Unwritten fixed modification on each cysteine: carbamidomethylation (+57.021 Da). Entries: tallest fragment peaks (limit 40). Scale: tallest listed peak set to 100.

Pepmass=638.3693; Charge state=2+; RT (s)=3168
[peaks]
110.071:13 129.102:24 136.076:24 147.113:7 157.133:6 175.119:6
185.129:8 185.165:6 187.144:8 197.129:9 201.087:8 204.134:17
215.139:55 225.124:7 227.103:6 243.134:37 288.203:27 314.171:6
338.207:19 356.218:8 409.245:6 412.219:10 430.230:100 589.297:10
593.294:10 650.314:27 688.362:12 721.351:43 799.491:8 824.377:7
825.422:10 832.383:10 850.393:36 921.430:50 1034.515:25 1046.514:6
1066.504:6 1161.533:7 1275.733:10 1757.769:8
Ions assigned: Imm-Y (136.076), y1-H2O (129.102), precursor (1275.733), y7 (799.491), y1 (147.113)
Top candidate: KYNAPILLTDK
Est. probability: 0.50
Not ruled out: TLNRRAFIER, 0.05

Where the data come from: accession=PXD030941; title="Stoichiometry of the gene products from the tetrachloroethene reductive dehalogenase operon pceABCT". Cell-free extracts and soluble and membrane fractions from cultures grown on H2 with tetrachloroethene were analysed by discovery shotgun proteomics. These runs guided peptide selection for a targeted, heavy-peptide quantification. Digestion enzyme: trypsin. Spectrometer: Orbitrap Exploris 480.